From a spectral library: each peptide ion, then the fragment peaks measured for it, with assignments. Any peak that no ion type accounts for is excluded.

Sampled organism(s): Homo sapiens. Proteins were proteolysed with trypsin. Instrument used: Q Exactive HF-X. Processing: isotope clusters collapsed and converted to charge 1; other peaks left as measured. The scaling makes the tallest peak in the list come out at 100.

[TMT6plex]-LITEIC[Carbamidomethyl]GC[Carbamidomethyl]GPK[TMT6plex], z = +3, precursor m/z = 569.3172
[
> 102.055 <11> "imm. E"
> 133.043 <41> "imm. C(cam)"
> 190.064 <3> "int C[Carbamidomethyl]G-CO"
> 218.059 <11> "int C[Carbamidomethyl]G"
> 230.170 <64> "tag ion"
> 237.168 <14> "y2++"
> 315.259 <8> "a1+"
> 343.254 <29> "b1+"
> 376.276 <55> "y1+"
> 378.090 <4> "int C[Carbamidomethyl]GC[Carbamidomethyl]"
> 428.344 <3> "a2+"
> 456.338 <26> "b2+"
> 473.329 <48> "y2+"
> 530.350 <50> "y3+"
> 539.375 <11> "b3-H2O+"
> 557.385 <19> "b3+"
> 658.434 <17> "a4+"
> 668.418 <12> "b4-H2O+"
> 686.429 <100> "b4+"
> 690.380 <11> "y4+"
> 747.402 <19> "y5+"
> 771.516 <6> "a5+"
> 799.513 <23> "b5+"
> 907.433 <6> "y6+"
> 959.542 <3> "b6+"
]
Confidence: confident

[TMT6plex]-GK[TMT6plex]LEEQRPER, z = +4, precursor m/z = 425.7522
[
> 101.071 <2> "imm. Q"
> 102.055 <4> "imm. E"
> 112.087 <5> "imm. R-NH3"
> 158.092 <3> "y1-NH3+"
> 175.119 <23> "y1+"
> 201.111 <3> "y3++"
> 230.170 <11> "tag ion"
> 383.203 <2> "y3-H2O+"
> 384.187 <4> "y3-NH3+"
> 401.214 <26> "y3+"
> 540.289 <4> "y4-NH3+"
> 616.453 <4> "a2+"
> 644.448 <9> "b2+"
> 667.363 <4> "y5-H2O+"
> 668.345 <7> "y5-NH3+"
> 685.373 <44> "y5+"
> 729.537 <8> "a3+"
> 757.533 <11> "b3+"
> 797.389 <2> "y6-NH3+"
> 814.415 <7> "y6+"
> 858.581 <8> "a4+"
> 886.575 <25> "b4+"
> 987.624 <16> "a5+"
> 1015.619 <21> "b5+"
> 1056.537 <2> "y8+"
> 1271.783 <2> "a7+"
> 1299.780 <3> "b7+"
> 1699.984 <100> "prec+"
]
Confidence: confident

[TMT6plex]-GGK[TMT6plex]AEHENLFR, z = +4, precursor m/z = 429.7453
[
> 102.055 <11> "imm. E"
> 110.071 <100> "imm. H"
> 112.087 <6> "imm. R-NH3"
> 120.081 <19> "imm. F"
> 158.092 <14> "y1-NH3+"
> 175.119 <63> "y1+"
> 200.140 <5> "int NL-CO"
> 228.134 <3> "int NL"
> 230.170 <49> "tag ion"
> 244.093 <4> "int EN"
> 305.161 <7> "y2-NH3+"
> 322.188 <7> "y2+"
> 344.213 <7> "b2+"
> 435.272 <6> "y3+"
> 549.315 <9> "y4+"
> 673.477 <7> "a3+"
> 678.357 <8> "y5+"
> 701.471 <12> "b3+"
> 744.513 <17> "a4+"
> 772.508 <14> "b4+"
> 873.557 <37> "a5+"
> 901.552 <45> "b5+"
> 1010.617 <11> "a6+"
> 1038.613 <8> "b6+"
]
Confidence: confident